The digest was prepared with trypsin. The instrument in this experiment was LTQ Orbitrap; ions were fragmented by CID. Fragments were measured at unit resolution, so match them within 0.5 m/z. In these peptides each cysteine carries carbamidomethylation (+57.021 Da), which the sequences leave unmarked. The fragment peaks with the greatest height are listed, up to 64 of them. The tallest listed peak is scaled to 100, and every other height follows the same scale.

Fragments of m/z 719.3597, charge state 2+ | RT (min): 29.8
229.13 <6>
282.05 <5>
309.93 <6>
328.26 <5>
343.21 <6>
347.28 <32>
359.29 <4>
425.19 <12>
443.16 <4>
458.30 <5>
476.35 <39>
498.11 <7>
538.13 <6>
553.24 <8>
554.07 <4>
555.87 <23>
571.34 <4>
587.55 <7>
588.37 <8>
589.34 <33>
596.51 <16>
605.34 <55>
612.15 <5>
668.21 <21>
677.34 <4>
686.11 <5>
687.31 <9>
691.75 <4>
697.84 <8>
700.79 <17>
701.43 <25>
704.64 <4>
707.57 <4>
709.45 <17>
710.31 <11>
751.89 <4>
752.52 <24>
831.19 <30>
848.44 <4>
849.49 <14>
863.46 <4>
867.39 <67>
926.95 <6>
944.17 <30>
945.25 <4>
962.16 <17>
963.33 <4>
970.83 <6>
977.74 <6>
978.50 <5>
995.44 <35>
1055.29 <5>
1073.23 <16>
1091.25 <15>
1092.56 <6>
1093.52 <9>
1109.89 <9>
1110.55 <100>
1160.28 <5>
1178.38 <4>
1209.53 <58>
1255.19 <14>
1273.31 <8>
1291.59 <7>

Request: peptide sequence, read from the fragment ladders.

From precursor m/z 719.3597 and charge 2+, the neutral mass comes to 1436.705 Da.

With water plus a proton (19.018) as the starting point, the y ladder from the C-terminus reads:
y 347.28: +328.26 = residues not identified by this step
y 476.35: +129.07 = E
y 589.34: +112.99 = L/I
y 752.52: +163.18 = Y
y 867.39: +114.87 = D
y 995.44: +128.05 = K/Q
y 1110.55: +115.11 = D
y 1209.53: +98.98 = V
The whole peptide (MH+) lies 228.18 above the last y ion, matching a mass that would fit D + L/I, or E + V, or M + P, or N + N

b-ion ladder, read starting at the N-terminus, from a single proton (1.007):
b2 229.13: +228.12 = a mass that would fit D + L/I, or E + V, or M + P, or N + N
b3 328.26: +99.13 = V
b4 443.16: +114.90 = D
b6 686.11: +242.95 = a mass that would fit D + K/Q, or E + N, or G + W, or R + S
b 1091.25: +405.14 = residues not identified by this step
b 1178.38: +87.13 = S
Delta mass, final b ion to full peptide (MH+ minus water): 241.32 = a mass that would fit K/Q + L/I

Combined: [gap 228.12]VD(K/Q)DYLES[gap 241.32]. These steps give only the mass of each gap. L is written for L/I.

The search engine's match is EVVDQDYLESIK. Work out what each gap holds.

228.12 = EV (calculated 228.111)
241.32 = IK (calculated 241.179)
Total: 1436.703 Da calculated, 1436.705 Da from the precursor.

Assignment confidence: 0.99
Fragment annotation: 229.13 [b2], 328.26 [b3], 347.28 [y3], 425.19 [b4-H2O], 443.16 [b4], 458.30 [y4-H2O], 476.35 [y4], 553.24 [b5-H2O], 555.87 [y9(2+)], 589.34 [y5], 596.51 [y10-H2O(2+)], 605.34 [y10(2+)], 668.21 [b6-H2O], 686.11 [b6], 752.52 [y6], 831.19 [b7-H2O], 849.49 [b7 or y7-H2O], 867.39 [y7], 995.44 [y8], 1091.25 [b9], 1092.56 [y9-H2O], 1093.52 [y9-NH3], 1110.55 [y9], 1178.38 [b10], 1209.53 [y10]